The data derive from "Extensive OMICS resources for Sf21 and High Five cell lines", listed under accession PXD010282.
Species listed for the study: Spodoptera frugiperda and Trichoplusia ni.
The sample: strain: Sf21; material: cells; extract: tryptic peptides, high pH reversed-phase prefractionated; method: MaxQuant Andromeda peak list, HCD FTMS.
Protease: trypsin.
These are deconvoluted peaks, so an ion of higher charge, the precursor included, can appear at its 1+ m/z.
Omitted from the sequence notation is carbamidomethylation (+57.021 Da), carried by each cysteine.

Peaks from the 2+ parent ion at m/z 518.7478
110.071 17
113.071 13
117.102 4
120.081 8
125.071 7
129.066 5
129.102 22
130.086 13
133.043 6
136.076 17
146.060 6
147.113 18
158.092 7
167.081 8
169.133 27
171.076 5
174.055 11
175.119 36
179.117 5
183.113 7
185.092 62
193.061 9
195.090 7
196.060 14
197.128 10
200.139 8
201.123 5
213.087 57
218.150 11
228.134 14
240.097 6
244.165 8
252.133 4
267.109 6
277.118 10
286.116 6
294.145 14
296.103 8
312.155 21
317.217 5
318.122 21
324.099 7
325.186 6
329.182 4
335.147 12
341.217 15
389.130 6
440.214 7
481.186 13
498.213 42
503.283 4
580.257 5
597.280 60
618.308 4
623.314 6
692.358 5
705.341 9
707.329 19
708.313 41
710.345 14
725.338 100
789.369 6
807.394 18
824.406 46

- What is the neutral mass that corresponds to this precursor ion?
  The calculation (m/z − 1.00728) × 2 returns 1035.481 Da.

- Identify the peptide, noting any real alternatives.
  1. DPVQVYCR (almost certain, 99%)

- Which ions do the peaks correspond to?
  y_1 +R = 175.119 | y_2 +C = 335.147 | y_3 +Y = 498.213 | y_4 +V = 597.280 | y_5 +Q = 725.338 | y_6 +V = 824.406 | b_2 +DP = 213.087 | b_3 +V = 312.155 | b_4 +Q = 440.214 | y_1-NH3 = 158.092 | y_2-NH3 = 318.122 | y_3-NH3 = 481.186 | y_4-NH3 = 580.257 | y_5-NH3 = 708.313 | b_3-H2O = 294.145 | a_2 = 185.092 | internal PV-CO = 169.133 | internal PV = 197.128 | internal VQ-CO = 200.139 | internal VQ = 228.134 | internal YC = 324.099 | internal PVQ = 325.186 | immonium C(cam) = 133.043 | immonium Y = 136.076

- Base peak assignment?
  m/z 725.338, ion y_5, the last 5 residues (QVYCR), charge 1+.

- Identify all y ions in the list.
  y1, y2, y3, y4, y5 and y6.